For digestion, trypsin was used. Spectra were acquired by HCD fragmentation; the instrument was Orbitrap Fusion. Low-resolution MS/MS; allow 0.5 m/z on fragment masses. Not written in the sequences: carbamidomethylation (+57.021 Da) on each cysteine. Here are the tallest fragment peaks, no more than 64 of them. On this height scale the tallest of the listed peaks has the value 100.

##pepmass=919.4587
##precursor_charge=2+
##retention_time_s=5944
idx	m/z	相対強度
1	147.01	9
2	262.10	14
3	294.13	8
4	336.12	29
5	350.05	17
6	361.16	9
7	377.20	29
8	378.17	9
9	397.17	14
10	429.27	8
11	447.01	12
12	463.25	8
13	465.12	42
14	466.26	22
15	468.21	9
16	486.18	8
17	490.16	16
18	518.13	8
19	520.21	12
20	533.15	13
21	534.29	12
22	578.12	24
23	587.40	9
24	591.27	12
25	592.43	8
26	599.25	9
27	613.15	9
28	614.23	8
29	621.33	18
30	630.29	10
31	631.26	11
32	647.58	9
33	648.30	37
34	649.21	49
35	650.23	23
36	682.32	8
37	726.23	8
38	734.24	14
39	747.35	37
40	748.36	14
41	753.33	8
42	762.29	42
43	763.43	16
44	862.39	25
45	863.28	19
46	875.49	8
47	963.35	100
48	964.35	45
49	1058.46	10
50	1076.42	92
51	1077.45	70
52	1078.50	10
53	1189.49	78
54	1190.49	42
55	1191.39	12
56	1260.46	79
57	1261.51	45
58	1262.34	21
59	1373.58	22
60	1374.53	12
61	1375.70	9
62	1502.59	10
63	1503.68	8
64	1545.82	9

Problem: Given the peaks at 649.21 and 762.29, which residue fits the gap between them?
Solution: The match is leucine or isoleucine (L/I): gap 113.08, residue mass 113.08.

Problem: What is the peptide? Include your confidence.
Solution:
* DGYELALITDVGTIDDK (0.99)

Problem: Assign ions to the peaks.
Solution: 963.35 [y9], 1076.42 [y10], 1260.46 [y12], 1189.49 [y11], 1077.45 [y10 iso1], 649.21 [b6], 964.35 [y9 iso1], 1261.51 [y12 iso1], 762.29 [b7], 465.12 [b4], 648.30 [y6], 747.35 [y7], 336.12 [b3], 377.20 [y3], 862.39 [y8], 578.12 [b5], 650.23 [b6 iso1], 1373.58 [y13], 490.16 [y4], 763.43 [b7 iso1], 734.24 [a7], 262.10 [y2], 748.36 [y7 iso1], 447.01 [b4-H2O], 591.27 [y5], 1374.53 [y13 iso1], 631.26 [y6-NH3 or b6-H2O], 1502.59 [y14], 1058.46 [y10-H2O], 378.17 [y3 iso1], 147.01 [y1], 875.49 [b8], 1503.68 [y14 iso1]

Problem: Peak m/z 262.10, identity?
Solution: The peak at m/z 262.10 is assigned to y2, which represents the last 2 residues (DK), charge 1+.

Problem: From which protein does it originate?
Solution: Basic membrane protein (HMPREF0389_01008, D6GQN3), residues 40 to 56.